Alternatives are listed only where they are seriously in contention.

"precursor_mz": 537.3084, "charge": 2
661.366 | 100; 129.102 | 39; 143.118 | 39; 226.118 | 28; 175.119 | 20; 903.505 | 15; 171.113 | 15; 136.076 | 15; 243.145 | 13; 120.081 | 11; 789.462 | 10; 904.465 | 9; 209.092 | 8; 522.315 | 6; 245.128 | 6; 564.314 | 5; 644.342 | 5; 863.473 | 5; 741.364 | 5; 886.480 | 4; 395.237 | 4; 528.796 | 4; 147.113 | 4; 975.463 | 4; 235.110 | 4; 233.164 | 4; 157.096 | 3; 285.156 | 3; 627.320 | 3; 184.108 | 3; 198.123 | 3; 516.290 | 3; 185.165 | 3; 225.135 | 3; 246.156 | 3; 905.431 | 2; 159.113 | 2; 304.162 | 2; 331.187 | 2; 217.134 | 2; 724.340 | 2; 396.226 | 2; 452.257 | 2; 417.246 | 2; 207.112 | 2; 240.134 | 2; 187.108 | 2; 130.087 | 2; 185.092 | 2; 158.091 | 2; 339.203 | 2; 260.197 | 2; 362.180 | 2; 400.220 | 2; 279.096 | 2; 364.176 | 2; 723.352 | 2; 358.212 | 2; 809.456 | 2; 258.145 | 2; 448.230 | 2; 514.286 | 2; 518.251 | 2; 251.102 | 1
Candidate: GLNKPFIER
Probability: 0.99
Modifications: none
Elemental formula: C49H80N14O13
Mass error: -0.6 ppm
Matched intensity: 60%
Bond coverage: 7 of 8
From protein: ABC-type dipeptide/oligopeptide/nickel transport system, permease component (Ferpe_0613, H9UB50)
Organism: Fervidobacterium pennivorans
Specificity: one end was not made by the enzyme
Peak assignments:
661.366 | 100 = y5; 129.102 | 39 = unassigned; 143.118 | 39 = a2; 226.118 | 28 = unassigned; 175.119 | 20 = y1; 903.505 | 15 = y7; 171.113 | 15 = b2; 136.076 | 15 = unassigned; 243.145 | 13 = int(NK); 120.081 | 11 = Imm-F; 789.462 | 10 = y6; 904.465 | 9 = unassigned; 209.092 | 8 = unassigned; 522.315 | 6 = unassigned; 245.128 | 6 = int(PF); 564.314 | 5 = y4; 644.342 | 5 = y5-NH3; 863.473 | 5 = unassigned; 741.364 | 5 = unassigned; 886.480 | 4 = y7-NH3; 395.237 | 4 = y6 2+; 528.796 | 4 = precursor-NH3 2+; 147.113 | 4 = unassigned; 975.463 | 4 = unassigned; 235.110 | 4 = unassigned; 233.164 | 4 = unassigned; 157.096 | 3 = unassigned; 285.156 | 3 = b3; 627.320 | 3 = unassigned; 184.108 | 3 = unassigned; 198.123 | 3 = b4-H2O 2+; 516.290 | 3 = unassigned; 185.165 | 3 = unassigned; 225.135 | 3 = unassigned; 246.156 | 3 = unassigned; 905.431 | 2 = unassigned; 159.113 | 2 = unassigned; 304.162 | 2 = y2; 331.187 | 2 = y5 2+; 217.134 | 2 = int(PF-CO); 724.340 | 2 = unassigned; 396.226 | 2 = b4-NH3; 452.257 | 2 = y7 2+; 417.246 | 2 = y3; 207.112 | 2 = unassigned; 240.134 | 2 = unassigned; 187.108 | 2 = unassigned; 130.087 | 2 = unassigned; 185.092 | 2 = unassigned; 158.091 | 2 = y1-NH3; 339.203 | 2 = unassigned; 260.197 | 2 = unassigned; 362.180 | 2 = unassigned; 400.220 | 2 = y3-NH3; 279.096 | 2 = unassigned; 364.176 | 2 = unassigned; 723.352 | 2 = unassigned; 358.212 | 2 = int(PFI); 809.456 | 2 = unassigned; 258.145 | 2 = unassigned; 448.230 | 2 = unassigned; 514.286 | 2 = unassigned; 518.251 | 2 = unassigned; 251.102 | 1 = unassigned

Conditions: The material is from Fervidobacterium pennivorans DSM 9078. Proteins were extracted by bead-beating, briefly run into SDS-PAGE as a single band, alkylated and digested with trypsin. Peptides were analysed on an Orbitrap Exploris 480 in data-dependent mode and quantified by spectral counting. Conditions of this sample: strain: DSM 9078; genome: CP003260. The digest was prepared with trypsin. Source instrument: Orbitrap Exploris 480.